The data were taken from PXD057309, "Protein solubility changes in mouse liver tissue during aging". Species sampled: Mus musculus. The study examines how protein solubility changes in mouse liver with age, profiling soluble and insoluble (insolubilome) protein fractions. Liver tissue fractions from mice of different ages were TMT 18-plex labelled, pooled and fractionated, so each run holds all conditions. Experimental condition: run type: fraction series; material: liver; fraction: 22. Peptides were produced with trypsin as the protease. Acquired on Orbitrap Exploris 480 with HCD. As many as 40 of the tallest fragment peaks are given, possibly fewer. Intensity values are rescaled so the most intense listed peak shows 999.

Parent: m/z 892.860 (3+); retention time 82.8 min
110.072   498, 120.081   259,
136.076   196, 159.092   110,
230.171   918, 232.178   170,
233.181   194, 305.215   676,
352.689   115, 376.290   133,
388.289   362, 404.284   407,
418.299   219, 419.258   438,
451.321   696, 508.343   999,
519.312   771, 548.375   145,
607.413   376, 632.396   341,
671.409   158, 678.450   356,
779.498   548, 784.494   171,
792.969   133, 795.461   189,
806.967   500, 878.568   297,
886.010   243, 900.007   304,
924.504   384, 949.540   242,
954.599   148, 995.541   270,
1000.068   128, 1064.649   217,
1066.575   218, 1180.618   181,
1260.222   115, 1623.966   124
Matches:
* (tmtpro)-VDLYEAANK(tmtpro)WVTAVGK(tmtpro), 99%
Formula: C105[13C]21H201N23[15N]6O33; Intensity explained: 66%; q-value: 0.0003; Protein match: Prostaglandin E synthase 2 (Ptges2, Q8BWM0); Position in protein: 304-319; Protein's organism: Mus musculus; Neutral mass: 2675.558 Da; Residues whose order the peaks leave open: none
Fragment matches: y1 = 451.321; y2 = 508.343; y3 = 607.413; y4 = 678.450; y5 = 779.498; y6 = 878.568; y7 = 1064.649; b1 = 404.284; b2 = 519.312; b3 = 632.396; b4 = 795.461; b5 = 924.504; b6 = 995.541; b7 = 1066.575; b8 = 1180.618; b9^2 = 806.967; b10^2 = 900.007; b11^2 = 949.540; b12^2 = 1000.068; a1 = 376.290; immonium Y = 136.076; immonium W = 159.092; cleaved tag = 305.215